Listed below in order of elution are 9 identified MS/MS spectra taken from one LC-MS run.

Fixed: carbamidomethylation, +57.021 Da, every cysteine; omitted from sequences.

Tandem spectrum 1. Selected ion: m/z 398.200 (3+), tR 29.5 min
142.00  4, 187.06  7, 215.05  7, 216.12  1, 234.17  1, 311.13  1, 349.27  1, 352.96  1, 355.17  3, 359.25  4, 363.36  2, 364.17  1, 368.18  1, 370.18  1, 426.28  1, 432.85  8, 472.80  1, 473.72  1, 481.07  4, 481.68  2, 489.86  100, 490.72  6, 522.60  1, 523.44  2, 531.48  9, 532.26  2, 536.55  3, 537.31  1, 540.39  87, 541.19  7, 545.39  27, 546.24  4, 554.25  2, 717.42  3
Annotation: 554.25 y4; 717.42 y5 +Y; 359.25 y5 2+; 489.86 y7 2+ +NF; 540.39 y8 2+ +T; 215.05 b2 +IT; 531.48 y8-H2O 2+; 187.06 a2
Interpretation: ITNFYQNHR
Reliability: 99%

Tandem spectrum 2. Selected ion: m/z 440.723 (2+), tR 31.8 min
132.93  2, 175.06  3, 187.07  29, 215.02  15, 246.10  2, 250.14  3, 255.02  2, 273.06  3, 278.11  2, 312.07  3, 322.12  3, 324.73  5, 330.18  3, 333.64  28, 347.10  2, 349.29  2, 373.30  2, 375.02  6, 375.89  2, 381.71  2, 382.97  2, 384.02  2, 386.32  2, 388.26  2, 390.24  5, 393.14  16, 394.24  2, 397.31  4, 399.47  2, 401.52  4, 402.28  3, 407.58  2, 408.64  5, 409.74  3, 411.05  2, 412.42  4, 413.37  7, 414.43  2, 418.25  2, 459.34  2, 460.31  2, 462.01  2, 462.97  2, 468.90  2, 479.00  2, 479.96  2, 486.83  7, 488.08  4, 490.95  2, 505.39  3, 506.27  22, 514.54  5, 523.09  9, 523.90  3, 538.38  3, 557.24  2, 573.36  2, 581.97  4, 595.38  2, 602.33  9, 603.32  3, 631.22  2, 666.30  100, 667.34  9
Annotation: 175.06 y1 +R; 322.12 y2 +M(+15.99); 393.14 y3 +A; 506.27 y4 +L; 666.30 y5 +C; 333.64 y5 2+; 215.02 b2 +TL; 488.08 b4 +CL; 187.07 a2; 347.10 a3; 394.24 y3 isotope; 667.34 y5 isotope
Interpretation: TLCLAM(+15.99)R
Reliability: 99%

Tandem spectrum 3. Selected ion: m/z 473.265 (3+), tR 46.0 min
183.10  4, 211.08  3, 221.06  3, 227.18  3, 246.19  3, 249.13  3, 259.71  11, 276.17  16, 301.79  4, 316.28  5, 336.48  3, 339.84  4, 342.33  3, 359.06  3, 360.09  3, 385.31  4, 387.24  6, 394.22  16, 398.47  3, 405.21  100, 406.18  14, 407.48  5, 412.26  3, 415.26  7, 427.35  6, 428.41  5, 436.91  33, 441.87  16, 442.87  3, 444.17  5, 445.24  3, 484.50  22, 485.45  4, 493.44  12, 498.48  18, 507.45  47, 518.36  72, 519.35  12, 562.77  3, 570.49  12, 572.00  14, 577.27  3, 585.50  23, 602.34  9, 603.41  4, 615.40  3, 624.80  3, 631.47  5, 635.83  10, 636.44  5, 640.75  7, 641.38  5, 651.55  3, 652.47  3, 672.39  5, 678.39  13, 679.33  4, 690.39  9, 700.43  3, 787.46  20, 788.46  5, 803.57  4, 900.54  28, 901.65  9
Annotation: 276.17 y2 +TR; 518.36 y4 +IE; 259.71 y4 2+; 631.47 y5 +L; 803.57 y7 +GD; 585.50 y10 2+ +RPL; 635.83 y11 2+ +T; 249.13 b2 +FT; 615.40 b5 +RPL; 672.39 b6 +G; 787.46 b7 +D; 394.22 b7 2+; 900.54 b8 +L; 572.00 b10 2+ +IE; 441.87 b8-H2O 2+; 405.21 y3 or b3; 498.48 b9-H2O 2+ or y9-H2O 2+; 507.45 y9 2+ or b9 2+; 519.35 y4 isotope; 788.46 b7 isotope; 901.65 b8 isotope
Interpretation: FTRPLGDLIETR
Reliability: 99%

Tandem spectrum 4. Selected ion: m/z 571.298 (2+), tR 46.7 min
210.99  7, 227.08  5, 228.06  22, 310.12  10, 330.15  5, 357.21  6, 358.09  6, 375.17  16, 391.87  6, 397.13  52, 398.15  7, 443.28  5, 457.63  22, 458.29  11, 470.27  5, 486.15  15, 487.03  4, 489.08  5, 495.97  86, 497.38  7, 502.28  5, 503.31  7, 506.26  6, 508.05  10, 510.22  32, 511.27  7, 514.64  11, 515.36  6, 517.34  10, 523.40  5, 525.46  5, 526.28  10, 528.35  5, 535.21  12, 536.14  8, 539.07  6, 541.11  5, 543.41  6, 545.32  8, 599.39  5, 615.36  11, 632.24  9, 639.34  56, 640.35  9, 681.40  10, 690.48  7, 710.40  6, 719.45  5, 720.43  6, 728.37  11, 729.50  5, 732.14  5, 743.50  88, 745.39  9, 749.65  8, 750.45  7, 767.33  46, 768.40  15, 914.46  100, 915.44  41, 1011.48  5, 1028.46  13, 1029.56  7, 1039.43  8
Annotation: 310.12 y2 +YK; 397.13 y3 +S; 510.22 y4 +I; 639.34 y5 +E; 767.33 y6 +Q; 914.46 y7 +F; 457.63 y7 2+; 1028.46 y8 +N; 514.64 y8 2+; 228.06 b2 +LN; 375.17 b3 +F; 503.31 b4 +Q; 632.24 b5 +E; 745.39 b6 +I; 1011.48 y8-NH3; 210.99 b2-NH3; 357.21 b3-H2O; 486.15 b4-NH3; 728.37 b6-NH3; 398.15 y3 isotope; 487.03 b4-NH3 isotope; 511.27 y4 isotope; 640.35 y5 isotope; 729.50 b6-NH3 isotope; 768.40 y6 isotope; 915.44 y7 isotope; 1029.56 y8 isotope
Interpretation: LNFQEISYK
Reliability: 99%

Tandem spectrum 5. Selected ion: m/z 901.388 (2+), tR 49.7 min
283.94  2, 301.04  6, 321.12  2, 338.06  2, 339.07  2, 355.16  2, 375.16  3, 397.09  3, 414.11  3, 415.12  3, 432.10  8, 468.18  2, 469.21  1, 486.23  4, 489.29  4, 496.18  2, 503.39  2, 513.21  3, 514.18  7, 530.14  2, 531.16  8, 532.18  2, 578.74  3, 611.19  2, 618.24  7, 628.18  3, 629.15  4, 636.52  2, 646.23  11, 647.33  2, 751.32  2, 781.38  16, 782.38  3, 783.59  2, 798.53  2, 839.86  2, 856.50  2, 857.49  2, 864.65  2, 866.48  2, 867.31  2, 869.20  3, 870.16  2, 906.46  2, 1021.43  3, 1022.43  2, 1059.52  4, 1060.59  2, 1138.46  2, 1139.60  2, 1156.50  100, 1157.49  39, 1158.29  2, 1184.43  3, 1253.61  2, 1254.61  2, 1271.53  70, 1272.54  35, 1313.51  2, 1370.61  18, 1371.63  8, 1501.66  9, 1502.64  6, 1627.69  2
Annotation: 375.16 y3 +SLR; 489.29 y4 +N; 781.38 y6 +YE; 1059.52 y8 +YD; 530.14 y8 2+; 1156.50 y9 +P; 578.74 y9 2+; 1271.53 y10 +D; 1370.61 y11 +V; 1501.66 y12 +M; 301.04 b3 +NGE; 432.10 b4 +M; 531.16 b5 +V; 646.23 b6 +D; 1021.43 b9 +PYD; 1184.43 b10 +Y; 1313.51 b11 +E; 414.11 b4-H2O; 415.12 b4-NH3; 513.21 b5-H2O; 514.18 b5-NH3; 628.18 b6-H2O; 629.15 b6-NH3; 532.18 b5 isotope; 647.33 b6 isotope; 782.38 y6 isotope; 1022.43 b9 isotope; 1060.59 y8 isotope; 1157.49 y9 isotope; 1272.54 y10 isotope; 1371.63 y11 isotope; 1502.64 y12 isotope
Interpretation: NGEMVDPYDYENSLR
Reliability: 99%

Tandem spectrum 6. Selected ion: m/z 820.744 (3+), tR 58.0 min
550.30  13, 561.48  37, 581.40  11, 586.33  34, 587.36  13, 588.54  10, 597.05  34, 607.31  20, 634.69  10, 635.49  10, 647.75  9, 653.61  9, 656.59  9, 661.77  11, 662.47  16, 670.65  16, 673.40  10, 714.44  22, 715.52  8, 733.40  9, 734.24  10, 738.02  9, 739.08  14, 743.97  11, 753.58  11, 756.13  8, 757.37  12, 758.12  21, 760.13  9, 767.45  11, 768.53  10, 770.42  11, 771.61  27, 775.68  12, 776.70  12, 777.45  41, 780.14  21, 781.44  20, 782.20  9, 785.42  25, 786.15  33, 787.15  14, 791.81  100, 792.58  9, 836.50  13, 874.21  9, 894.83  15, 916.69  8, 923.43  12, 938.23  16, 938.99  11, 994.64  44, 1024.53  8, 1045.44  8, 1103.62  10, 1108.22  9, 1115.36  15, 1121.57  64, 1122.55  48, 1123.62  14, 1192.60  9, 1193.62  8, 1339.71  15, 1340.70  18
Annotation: 586.33 y5; 673.40 y6 +S; 836.50 y7 +Y; 923.43 y8 +S; 1024.53 y9 +T; 1121.57 y10 +P; 561.48 y10 2+; 1045.44 b9; 1192.60 b10 +F; 597.05 b10 2+; 1339.71 b11 +F; 670.65 b11 2+; 938.23 b16 2+; 587.36 y5 isotope; 1122.55 y10 isotope; 1193.62 b10 isotope
Interpretation: KLYNNNLANFFPTSYSNDPLK
Reliability: 90%

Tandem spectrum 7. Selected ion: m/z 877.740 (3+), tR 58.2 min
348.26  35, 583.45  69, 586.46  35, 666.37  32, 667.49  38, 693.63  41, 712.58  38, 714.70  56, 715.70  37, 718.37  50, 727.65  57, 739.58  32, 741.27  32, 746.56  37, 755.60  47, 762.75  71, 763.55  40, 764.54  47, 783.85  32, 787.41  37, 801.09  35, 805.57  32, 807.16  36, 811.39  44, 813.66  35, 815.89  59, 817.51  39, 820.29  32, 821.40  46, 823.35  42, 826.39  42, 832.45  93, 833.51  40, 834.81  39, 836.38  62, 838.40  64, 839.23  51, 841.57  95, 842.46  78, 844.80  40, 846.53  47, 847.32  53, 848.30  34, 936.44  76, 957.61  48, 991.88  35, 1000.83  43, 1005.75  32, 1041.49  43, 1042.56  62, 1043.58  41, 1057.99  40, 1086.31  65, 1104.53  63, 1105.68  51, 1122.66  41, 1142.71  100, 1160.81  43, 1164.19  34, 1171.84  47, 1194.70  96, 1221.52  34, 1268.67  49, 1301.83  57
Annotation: 348.26 y3 +SNK; 718.37 y7; 846.53 y8 +Q; 755.60 y13 2+; 820.29 y14 2+ +E; 936.44 b8; 957.61 b16 2+; 1000.83 b17 2+ +S; 1142.71 b20 2+ +VAL; 1086.31 b19 2+ or y19 2+
Interpretation: AIDCYELAGEWYAQDQSVALSNK
Reliability: 90%

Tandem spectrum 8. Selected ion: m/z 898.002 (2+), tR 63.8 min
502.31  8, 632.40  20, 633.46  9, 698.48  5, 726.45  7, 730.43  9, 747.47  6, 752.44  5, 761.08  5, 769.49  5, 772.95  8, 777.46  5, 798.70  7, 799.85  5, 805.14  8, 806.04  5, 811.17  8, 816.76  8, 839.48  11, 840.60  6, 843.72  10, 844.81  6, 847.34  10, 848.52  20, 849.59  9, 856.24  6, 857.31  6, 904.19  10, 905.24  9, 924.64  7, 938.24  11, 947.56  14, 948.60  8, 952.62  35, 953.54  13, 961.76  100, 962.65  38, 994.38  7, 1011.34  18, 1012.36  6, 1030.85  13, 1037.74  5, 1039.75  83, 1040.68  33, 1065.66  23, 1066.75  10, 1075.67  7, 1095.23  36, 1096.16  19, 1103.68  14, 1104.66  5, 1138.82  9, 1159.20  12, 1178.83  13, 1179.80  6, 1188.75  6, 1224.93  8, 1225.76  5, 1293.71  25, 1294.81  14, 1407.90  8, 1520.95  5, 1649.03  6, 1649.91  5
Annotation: 502.31 y4; 730.43 y6 +LD; 843.72 y7 +I; 726.45 b6; 839.48 b7 +L; 952.62 b8 +I; 1065.66 b9 +I; 1178.83 b10 +L; 1293.71 b11 +D; 1407.90 b12 +N; 1520.95 b13 +L; 1649.03 b14 +Q; 698.48 a6; 924.64 a8; 1037.74 a9; 840.60 b7 isotope; 844.81 y7 isotope; 953.54 b8 isotope; 1066.75 b9 isotope; 1179.80 b10 isotope; 1294.81 b11 isotope; 1649.91 b14 isotope
Interpretation: (-17.03)-QLSREELIILDNLQK
Reliability: 99%

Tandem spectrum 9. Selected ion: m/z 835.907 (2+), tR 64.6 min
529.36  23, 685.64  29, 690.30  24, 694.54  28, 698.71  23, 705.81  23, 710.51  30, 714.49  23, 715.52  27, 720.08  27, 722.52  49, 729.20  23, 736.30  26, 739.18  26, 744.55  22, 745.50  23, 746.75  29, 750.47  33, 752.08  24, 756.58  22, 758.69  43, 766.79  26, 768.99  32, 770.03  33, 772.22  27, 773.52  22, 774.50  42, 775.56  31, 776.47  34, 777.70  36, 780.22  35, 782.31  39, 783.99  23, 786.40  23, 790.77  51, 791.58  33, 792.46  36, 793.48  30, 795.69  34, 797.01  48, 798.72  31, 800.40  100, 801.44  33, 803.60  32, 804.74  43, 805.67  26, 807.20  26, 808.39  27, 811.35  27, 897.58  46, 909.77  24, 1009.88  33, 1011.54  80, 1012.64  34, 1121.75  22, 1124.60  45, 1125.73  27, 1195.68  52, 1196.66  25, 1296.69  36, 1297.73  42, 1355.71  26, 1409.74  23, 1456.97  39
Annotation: 897.58 y7; 1011.54 y8 +N; 1124.60 y9 +L; 1195.68 y10 +A; 1296.69 y11 +T; 1409.74 y12 +L; 774.50 b7; 529.36 b5-H2O; 756.58 b7-H2O; 1012.64 y8 isotope; 1125.73 y9 isotope; 1196.66 y10 isotope
Interpretation: NFLTALNSYYSSYK
Reliability: 90%

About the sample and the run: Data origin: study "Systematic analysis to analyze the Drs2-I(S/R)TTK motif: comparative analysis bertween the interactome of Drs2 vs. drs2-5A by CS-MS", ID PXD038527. Sample from Saccharomyces cerevisiae. Cryogenic lysis, DSSO crosslinking, GFP-Trap pull-down with stringent urea washes, on-bead reduction, alkylation and trypsin digestion, desalting; nanoLC C18 reversed-phase on LTQ-Orbitrap Velos Pro, positive mode, DDA top-20 CID. The sample: material: cells; treatment: DSSO crosslinking 2.5 mM; extract: GFP-Trap pull-down. Digested with trypsin. The fragmentation method was CID, and the measurements were made on LTQ Orbitrap Velos. Fragment masses are of low resolution, good to about 0.5 m/z.